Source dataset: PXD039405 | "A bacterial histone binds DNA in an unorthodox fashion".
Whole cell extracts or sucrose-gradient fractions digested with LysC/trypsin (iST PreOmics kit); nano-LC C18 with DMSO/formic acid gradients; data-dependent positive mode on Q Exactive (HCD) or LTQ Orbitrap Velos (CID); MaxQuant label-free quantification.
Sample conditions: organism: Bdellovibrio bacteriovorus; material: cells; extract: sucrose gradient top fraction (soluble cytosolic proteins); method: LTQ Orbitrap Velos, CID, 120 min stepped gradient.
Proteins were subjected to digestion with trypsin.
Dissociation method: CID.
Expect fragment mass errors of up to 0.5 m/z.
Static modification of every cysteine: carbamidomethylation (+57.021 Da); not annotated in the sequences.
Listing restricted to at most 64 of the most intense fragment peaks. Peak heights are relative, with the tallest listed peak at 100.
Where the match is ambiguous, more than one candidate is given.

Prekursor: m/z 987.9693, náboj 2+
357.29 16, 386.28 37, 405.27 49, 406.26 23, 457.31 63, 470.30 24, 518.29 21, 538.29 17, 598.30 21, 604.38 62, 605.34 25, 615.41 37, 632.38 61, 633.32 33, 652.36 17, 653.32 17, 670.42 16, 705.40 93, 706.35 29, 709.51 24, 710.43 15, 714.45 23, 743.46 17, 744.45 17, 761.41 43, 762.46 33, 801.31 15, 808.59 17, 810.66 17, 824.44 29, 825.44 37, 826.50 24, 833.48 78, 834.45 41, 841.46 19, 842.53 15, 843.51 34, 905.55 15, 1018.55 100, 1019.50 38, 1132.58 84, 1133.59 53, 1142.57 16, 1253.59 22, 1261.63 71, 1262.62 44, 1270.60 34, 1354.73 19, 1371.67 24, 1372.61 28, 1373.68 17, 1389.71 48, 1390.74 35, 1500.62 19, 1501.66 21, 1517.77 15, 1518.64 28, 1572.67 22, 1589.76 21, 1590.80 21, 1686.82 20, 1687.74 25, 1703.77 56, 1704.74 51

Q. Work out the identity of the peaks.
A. 357.29 (b(3)); 386.28 (y(3)); 457.31 (y(4)); 604.38 (y(5)); 605.34 (y(5) 13C); 705.40 (y(6)); 706.35 (y(6) 13C); 714.45 (b(6)); 825.44 (b(7)-H2O); 833.48 (y(7)); 834.45 (y(7) 13C); 843.51 (b(7)); 1018.55 (y(9)); 1019.50 (y(9) 13C); 1132.58 (y(10)); 1133.59 (y(10) 13C); 1142.57 (b(10)); 1253.59 (b(11)-NH3); 1261.63 (y(11)); 1262.62 (y(11) 13C); 1270.60 (b(11)); 1354.73 (b(12)-NH3); 1371.67 (b(12)); 1372.61 (y(12)-NH3); 1373.68 (y(12)-NH3 13C); 1389.71 (y(12)); 1390.74 (y(12) 13C); 1500.62 (b(13)-H2O); 1501.66 (b(13)-NH3); 1517.77 (y(13)); 1518.64 (b(13)); 1572.67 (b(14)-NH3); 1589.76 (b(14)); 1590.80 (b(14) 13C); 1686.82 (b(15)-NH3); 1687.74 (b(15)-NH3 13C); 1703.77 (b(15)); 1704.74 (b(15) 13C)

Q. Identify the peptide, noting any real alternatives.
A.
1. LNETQQENGQQTFANPR, probability 99%

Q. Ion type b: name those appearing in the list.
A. b3, b6, b7, b10, b11, b12, b13, b14 and b15.

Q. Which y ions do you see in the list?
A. y3, y4, y5, y6, y7, y9, y10, y11, y12 and y13.

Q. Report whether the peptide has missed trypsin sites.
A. None.